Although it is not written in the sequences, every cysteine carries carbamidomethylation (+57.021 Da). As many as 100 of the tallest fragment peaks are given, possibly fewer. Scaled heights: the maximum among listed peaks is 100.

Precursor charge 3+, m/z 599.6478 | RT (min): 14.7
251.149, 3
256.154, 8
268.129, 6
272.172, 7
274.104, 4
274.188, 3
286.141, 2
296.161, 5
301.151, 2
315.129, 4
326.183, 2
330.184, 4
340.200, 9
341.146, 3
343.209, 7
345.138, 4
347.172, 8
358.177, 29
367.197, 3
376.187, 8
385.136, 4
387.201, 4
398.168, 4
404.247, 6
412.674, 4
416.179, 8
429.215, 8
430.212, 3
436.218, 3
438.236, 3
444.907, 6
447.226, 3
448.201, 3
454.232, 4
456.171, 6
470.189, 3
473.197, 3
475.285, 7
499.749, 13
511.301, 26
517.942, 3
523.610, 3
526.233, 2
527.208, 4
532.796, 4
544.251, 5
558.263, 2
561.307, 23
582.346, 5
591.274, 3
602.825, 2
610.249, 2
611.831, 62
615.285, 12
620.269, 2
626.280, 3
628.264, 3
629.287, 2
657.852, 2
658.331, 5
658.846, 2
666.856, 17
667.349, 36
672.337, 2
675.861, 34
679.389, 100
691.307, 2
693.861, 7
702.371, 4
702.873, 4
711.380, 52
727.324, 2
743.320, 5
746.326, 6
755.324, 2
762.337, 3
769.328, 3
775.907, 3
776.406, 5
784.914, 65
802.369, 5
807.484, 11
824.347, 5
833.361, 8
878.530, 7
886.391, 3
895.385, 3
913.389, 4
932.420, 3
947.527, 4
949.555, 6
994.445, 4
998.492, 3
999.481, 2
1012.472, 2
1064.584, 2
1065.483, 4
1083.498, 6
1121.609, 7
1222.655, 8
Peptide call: EVFAQTGDAAKPAPAPAR (99%)
PTMs: none; Elemental formula: C79H125N23O25; Calculated mass: 1795.9217 Da; Precursor mass error: -0.1 ppm; Share of listed intensity explained: 70%; Cleavages seen: 13 of 17; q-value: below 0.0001; Protein: Protein QmcA (MXAN_3984, Q1D5A9); Location: 308-325; Taxon: Myxococcus xanthus; Stretches of unproven order: E1-V2, P12-A13, P14-A15, A17-R18
Labelled peaks: [(256.154, "y_5^2+"), (274.104, "int. TGD"), (301.151, "int. AQT"), (315.129, "int. GDAA"), (326.183, "y_3-17"), (340.200, "y_7^2+"), (343.209, "y_3"), (345.138, "int. TGDA"), (347.172, "int. FAQ"), (358.177, "b_3-18"), (376.187, "b_3"), (404.247, "y_8^2+"), (429.215, "b_4-18"), (447.226, "b_4"), (475.285, "y_10^2+"), (511.301, "y_5"), (523.610, "y_16^3+"), (532.796, "y_11^2+"), (558.263, "b_5-17"), (561.307, "y_12^2+"), (602.825, "y_13-18^2+"), (611.831, "y_13^2+"), (666.856, "y_14-18^2+"), (667.349, "y_14-17^2+"), (675.861, "y_14^2+"), (679.389, "y_7"), (702.371, "y_15-18^2+"), (702.873, "y_15-17^2+"), (711.380, "y_15^2+"), (775.907, "y_16-18^2+"), (776.406, "b_16^2+"), (784.914, "y_16^2+"), (807.484, "y_8"), (878.530, "y_9"), (949.555, "y_10"), (1064.584, "y_11"), (1121.609, "y_12"), (1222.655, "y_13")]

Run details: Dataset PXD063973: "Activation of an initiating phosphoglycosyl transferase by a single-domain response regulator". The origin of the sample is Myxococcus xanthus DK 1622. Conditions of this sample: strain: DK1622 background; material: cells. Protease used: trypsin. Mass spectrometer Orbitrap Exploris 480, fragmentation HCD.